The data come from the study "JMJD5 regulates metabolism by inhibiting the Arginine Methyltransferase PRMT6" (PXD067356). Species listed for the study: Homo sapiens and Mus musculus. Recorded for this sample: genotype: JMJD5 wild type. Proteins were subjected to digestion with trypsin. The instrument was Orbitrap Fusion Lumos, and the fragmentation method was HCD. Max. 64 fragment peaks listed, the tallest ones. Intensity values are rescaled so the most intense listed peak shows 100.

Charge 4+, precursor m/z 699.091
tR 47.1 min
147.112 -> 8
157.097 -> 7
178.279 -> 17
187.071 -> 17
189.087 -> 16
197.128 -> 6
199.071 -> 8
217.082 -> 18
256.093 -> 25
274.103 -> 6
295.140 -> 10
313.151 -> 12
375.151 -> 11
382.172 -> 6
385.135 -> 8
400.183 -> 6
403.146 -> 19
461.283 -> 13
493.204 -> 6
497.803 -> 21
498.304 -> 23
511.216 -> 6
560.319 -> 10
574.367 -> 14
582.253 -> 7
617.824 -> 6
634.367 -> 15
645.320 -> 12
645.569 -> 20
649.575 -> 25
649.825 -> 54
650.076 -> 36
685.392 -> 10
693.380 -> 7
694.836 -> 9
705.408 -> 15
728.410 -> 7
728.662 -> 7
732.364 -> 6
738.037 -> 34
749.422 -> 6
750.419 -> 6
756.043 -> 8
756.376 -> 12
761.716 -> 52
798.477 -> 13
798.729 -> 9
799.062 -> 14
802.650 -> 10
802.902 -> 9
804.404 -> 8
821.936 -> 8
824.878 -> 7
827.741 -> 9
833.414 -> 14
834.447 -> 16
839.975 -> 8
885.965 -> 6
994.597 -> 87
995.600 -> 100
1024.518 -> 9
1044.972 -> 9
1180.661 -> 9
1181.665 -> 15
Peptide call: [Gln->pyro-Glu]-QSPSQANGC[Carbamidomethyl]SDHRPIDILEMLSRAK
ID confidence: highly likely, 90%
Alternatives: none
Molecular formula: C115H189N37O40S2; Calculated monoisotopic mass: 2792.3334 Da; Explained intensity: 38%; Backbone bonds with an ion: 11 of 24; Source protein: mRNA-decapping enzyme 1A (DCP1A, Q9NPI6); Position in protein: 141-165
Ion assignments: 649.825 [y23++++ iso1], 761.716 [y20+++], 650.076 [y23++++ iso2], 738.037 [y19+++], 649.575 [y23++++], 834.447 [y7], 705.408 [y6], 833.414 [y22+++], 574.367 [y5], 461.283 [y4], 313.151 [int(PSQ)], 560.319 [y14+++], 295.140 [int(PSQ-H2O)], 1044.972 [b19++], 694.836 [prec-NH3++++], 839.975 [y14++], 147.112 [y1], 804.404 [y21+++], 199.071 [b2], 582.253 [b6], 511.216 [b5], 493.204 [b5-H2O], 400.183 [int(SPSQ)]
Probable second peptide in the scan: DTGEPVIYYLVK (2+), giving 217.082 [b2], 274.103 [b3], 403.146 [b4], 685.392 [y5], 798.477 [y6], 994.597 [y8], 1180.661 [y10]